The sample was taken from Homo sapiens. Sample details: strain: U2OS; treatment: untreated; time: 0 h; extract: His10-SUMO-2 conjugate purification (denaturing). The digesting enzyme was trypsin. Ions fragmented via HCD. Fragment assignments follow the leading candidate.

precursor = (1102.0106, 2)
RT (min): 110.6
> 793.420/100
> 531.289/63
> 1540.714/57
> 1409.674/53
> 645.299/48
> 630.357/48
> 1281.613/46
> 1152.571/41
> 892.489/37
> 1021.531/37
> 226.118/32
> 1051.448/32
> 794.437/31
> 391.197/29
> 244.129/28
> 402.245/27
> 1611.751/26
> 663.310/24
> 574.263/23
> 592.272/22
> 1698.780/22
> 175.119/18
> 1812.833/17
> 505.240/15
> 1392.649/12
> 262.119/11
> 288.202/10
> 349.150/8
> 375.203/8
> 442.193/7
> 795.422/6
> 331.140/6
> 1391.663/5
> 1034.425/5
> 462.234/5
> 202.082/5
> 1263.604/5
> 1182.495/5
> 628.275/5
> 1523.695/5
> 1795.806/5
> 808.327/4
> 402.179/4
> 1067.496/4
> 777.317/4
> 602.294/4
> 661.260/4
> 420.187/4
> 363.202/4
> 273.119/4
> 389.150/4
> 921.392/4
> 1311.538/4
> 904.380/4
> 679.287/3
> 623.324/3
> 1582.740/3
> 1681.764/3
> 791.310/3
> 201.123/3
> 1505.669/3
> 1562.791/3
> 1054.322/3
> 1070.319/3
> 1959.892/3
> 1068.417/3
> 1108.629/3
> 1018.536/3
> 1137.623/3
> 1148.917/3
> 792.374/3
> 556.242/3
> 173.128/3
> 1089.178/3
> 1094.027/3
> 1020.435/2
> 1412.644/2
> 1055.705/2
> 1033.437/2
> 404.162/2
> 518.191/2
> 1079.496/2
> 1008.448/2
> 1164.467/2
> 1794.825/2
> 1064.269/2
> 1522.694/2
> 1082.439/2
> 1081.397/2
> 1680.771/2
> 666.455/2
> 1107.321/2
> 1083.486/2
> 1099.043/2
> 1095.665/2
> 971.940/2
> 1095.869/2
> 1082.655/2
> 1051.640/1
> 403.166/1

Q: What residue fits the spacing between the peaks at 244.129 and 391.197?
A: The match is phenylalanine (F): gap 147.068, residue mass 147.068.

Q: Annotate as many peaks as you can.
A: {"793.420": "y6", "531.289": "y4", "1540.714": "y12", "1409.674": "y11", "645.299": "b6-H2O", "630.357": "y5", "1281.613": "y10", "1152.571": "y9", "892.489": "y7", "1021.531": "y8", "226.118": "b2-H2O", "1051.448": "b9", "391.197": "b3", "244.129": "b2", "402.245": "y3", "1611.751": "y13", "663.310": "b6", "574.263": "b5-H2O", "592.272": "b5", "1698.780": "y14", "175.119": "y1", "1812.833": "y15", "505.240": "b4", "1392.649": "y11-NH3", "262.119": "FN internal", "288.202": "y2", "349.150": "FNS internal", "375.203": "IFN internal", "331.140": "FNS-H2O internal", "1391.663": "y11-H2O", "1034.425": "b9-NH3", "462.234": "IFNS internal", "202.082": "NS internal", "1263.604": "y10-H2O", "1182.495": "b10", "1523.695": "y12-NH3", "1795.806": "y15-NH3", "777.317": "b7-NH3", "420.187": "FNSA internal", "363.202": "a3", "273.119": "NSA internal", "389.150": "MQE internal", "1311.538": "b11", "1681.764": "y14-NH3", "1959.892": "y16", "1033.437": "b9-H2O", "404.162": "NSAM internal", "518.191": "QEME internal", "1794.825": "y15-H2O", "1522.694": "y12-H2O", "1680.771": "y14-H2O", "971.940": "y16-NH3 2+"}

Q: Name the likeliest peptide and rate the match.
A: (carb)-SIFNSAMQEMEVYVENIR
How sure: 99%

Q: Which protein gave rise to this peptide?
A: MYND-type zinc finger-containing chromatin reader ZMYND8 (ZMYND8, Q9ULU4), residues 337 to 354.

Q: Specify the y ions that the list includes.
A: y1, y2, y3, y4, y5, y6, y7, y8, y9, y10, y11, y12, y13, y14, y15 and y16.

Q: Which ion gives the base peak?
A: Identity of m/z 793.420: y6 - the last 6 residues (YVENIR), charge 1+.